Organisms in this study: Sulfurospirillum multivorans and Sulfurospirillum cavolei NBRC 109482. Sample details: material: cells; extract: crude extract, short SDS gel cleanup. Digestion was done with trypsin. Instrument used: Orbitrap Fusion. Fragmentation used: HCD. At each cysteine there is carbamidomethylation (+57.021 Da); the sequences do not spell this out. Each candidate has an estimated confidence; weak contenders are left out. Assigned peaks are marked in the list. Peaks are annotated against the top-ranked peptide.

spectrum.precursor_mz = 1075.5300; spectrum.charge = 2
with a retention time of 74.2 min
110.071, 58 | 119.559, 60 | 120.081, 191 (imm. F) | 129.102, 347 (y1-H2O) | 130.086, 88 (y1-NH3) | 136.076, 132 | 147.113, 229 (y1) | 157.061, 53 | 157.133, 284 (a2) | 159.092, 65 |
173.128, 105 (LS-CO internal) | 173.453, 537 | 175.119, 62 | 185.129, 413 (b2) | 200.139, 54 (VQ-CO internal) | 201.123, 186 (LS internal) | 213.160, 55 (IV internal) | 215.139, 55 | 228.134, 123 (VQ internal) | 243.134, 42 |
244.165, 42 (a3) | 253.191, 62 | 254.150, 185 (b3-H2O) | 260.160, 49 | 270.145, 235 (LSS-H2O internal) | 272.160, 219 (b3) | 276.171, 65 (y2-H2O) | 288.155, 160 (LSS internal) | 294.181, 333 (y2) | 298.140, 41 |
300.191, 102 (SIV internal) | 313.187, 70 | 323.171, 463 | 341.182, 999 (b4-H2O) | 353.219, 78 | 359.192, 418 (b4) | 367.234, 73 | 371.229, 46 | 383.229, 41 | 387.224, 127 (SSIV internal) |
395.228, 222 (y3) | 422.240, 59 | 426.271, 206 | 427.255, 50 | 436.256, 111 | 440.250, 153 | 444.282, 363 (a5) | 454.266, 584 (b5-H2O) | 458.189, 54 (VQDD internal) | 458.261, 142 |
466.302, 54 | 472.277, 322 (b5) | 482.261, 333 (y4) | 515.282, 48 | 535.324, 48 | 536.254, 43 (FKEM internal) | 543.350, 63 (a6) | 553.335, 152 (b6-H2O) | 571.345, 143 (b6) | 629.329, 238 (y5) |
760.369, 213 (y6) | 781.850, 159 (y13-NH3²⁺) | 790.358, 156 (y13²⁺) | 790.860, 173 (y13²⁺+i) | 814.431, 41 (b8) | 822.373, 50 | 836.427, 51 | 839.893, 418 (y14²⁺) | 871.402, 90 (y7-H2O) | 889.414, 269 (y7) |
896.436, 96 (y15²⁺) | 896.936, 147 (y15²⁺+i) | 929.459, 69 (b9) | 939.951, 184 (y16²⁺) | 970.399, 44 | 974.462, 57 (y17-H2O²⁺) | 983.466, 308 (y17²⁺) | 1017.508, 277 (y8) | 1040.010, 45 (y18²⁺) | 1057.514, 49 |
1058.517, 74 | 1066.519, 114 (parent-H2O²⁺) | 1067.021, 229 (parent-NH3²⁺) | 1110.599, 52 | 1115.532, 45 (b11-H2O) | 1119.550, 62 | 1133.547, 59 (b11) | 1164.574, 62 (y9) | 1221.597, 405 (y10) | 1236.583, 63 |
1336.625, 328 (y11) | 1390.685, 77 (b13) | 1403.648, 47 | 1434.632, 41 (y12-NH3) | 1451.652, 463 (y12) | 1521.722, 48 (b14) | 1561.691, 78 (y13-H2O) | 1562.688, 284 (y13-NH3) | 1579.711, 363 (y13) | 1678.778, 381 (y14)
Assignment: ALSSIVQDDGFKEMFSTFK
How sure: very high, 99%
Elemental formula: C97H148N22O31S
Theoretical neutral mass: 2149.0402 Da
Explained intensity: 80%
Cleavages seen: 18 of 18
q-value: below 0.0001
Protein's organism: Sulfurospirillum multivorans